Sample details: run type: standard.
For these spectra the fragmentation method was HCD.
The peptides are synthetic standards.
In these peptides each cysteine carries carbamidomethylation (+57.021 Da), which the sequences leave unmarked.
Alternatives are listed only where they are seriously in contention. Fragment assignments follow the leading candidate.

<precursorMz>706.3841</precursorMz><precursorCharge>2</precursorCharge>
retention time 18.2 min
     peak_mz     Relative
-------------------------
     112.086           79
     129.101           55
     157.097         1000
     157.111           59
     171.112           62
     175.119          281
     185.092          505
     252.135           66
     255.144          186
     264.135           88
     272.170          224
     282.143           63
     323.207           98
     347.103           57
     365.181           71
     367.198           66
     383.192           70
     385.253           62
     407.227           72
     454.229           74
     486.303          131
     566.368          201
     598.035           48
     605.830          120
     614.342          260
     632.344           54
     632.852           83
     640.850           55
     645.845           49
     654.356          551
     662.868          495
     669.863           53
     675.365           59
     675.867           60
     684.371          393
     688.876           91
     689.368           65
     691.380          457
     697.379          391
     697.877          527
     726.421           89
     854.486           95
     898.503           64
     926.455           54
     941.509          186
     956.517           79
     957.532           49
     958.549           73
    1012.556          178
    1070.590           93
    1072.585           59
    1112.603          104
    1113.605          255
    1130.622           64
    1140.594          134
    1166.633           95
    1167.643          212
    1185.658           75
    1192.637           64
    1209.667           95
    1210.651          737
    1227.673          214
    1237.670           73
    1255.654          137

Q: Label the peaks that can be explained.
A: 175.119 [y1 +R], 272.170 [y2 +P], 385.253 [y3 +L], 486.303 [y4 +T], 958.549 [y8], 1130.622 [y10 +TA], 1227.673 [y11 +P], 614.342 [y11^2+], 662.868 [y12^2+ +P], 185.092 [b2 +SP], 282.143 [b3 +P], 383.192 [b4 +T], 454.229 [b5 +A], 926.455 [b9], 1140.594 [b11 +TL], 1237.670 [b12 +P], 255.144 [y2-NH3], 726.421 [y6-NH3], 854.486 [y7-NH3], 941.509 [y8-NH3], 1012.556 [y9-NH3], 1112.603 [y10-H2O], 1113.605 [y10-NH3], 1209.667 [y11-H2O], 1210.651 [y11-NH3], 605.830 [y11-NH3^2+], 654.356 [y12-NH3^2+], 264.135 [b3-H2O], 365.181 [b4-H2O], 157.097 [a2], 697.379 [precursor-H2O^2+], 697.877 [precursor-NH3^2+], 367.198 [int(PPTA)], 112.086 [immonium R-NH3]

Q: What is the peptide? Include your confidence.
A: SPPTASQTRTLPR [99%]

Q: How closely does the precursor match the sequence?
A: Theory gives m/z 706.3862; the error is then -3.0 ppm.

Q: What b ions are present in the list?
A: b2, b3, b4, b5, b9, b11 and b12.

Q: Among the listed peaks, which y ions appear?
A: y1, y2, y3, y4, y8, y10, y11 and y12.